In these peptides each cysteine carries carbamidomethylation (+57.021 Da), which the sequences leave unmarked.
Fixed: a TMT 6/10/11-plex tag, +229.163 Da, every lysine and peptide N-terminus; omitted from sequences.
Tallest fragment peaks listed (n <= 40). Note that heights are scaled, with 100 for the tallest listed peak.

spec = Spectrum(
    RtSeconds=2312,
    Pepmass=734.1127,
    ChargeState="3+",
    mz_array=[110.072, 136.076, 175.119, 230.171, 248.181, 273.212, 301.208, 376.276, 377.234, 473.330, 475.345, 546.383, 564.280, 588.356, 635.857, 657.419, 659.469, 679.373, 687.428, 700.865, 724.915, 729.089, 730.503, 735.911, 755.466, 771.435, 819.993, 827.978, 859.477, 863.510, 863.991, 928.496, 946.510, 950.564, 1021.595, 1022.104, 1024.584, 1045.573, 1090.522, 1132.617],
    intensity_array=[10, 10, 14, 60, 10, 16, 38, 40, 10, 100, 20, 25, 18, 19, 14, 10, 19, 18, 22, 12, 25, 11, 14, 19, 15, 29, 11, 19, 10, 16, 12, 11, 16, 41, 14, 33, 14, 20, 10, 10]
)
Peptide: APQEKEESLALAVK
Conf.: 0.99
Not ruled out: none
PTMs: only the fixed ones
Elemental formula: C90[13C]12H173N20[15N]3O29
Theoretical neutral mass: 2199.3083 Da
Mass error: +3.6 ppm
Share of listed intensity explained: 45%
Bond coverage: 8 of 13
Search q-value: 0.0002
Observed mass: 2199.316 Da
Residues the ladder does not order: P2-E7
Marked peaks: 230.171 -> tag ion, 950.564 -> y13++, 376.276 -> y1, 301.208 -> b1, 771.435 -> b10++, 546.383 -> y3, 475.345 -> y2, 827.978 -> b11++, 659.469 -> y4, 735.911 -> b9++, 679.373 -> b8++, 273.212 -> a1, 730.503 -> y5, 635.857 -> b7++

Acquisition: Species: Rattus norvegicus. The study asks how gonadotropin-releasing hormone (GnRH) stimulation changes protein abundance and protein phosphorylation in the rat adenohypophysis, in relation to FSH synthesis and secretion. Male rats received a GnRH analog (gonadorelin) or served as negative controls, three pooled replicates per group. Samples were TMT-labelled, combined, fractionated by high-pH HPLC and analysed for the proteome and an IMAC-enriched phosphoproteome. Experimental condition: material: adenohypophysis; multiplexed conditions: negative control and GnRH (gonadorelin) treated. Digestion was done with trypsin. The instrument was Q Exactive HF, and the fragmentation method was HCD.